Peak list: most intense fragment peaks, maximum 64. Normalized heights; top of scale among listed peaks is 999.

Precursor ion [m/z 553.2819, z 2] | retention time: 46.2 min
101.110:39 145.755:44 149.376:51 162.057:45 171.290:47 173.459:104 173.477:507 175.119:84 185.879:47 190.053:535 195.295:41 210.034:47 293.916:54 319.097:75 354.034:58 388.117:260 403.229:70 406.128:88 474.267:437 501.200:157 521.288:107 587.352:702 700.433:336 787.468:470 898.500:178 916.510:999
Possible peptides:
#1 (ac)-M(ox)ESILALDR, confident, 99%
PTMs: acetylation on the N-terminus and oxidation on M1; Formula: C46H80N12O17S; Precursor error: +0.7 ppm; Explained intensity: 79%; Source protein: Nuclear export receptor Crm1 (crm1, B6K0G5); Position in protein: 1-9; Taxon: Schizosaccharomyces japonicus; Stretches of unproven order: L7-D8
Marked peaks:
a1 162.057
y1 175.119
b1 190.053
b2 319.097
b3-H2O 388.117
y3 403.229
b3 406.128
y4 474.267
b4-H2O 501.200
y5 587.352
y6 700.433
y7 787.468
y8-H2O 898.500
y8 916.510

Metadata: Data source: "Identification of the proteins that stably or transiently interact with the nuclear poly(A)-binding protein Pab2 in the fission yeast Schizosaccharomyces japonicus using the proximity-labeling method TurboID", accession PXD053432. The sample was prepared from Schizosaccharomyces japonicus. Recorded for this sample: material: vegetative cells; genotype: Pab2-TurboID fusion; treatment: bait: Pab2-TurboID proximity labeling; extract: streptavidin enrichment of biotinylated proteins. Peptides were produced with trypsin as the protease. Spectra from Orbitrap Fusion, fragmentation method HCD.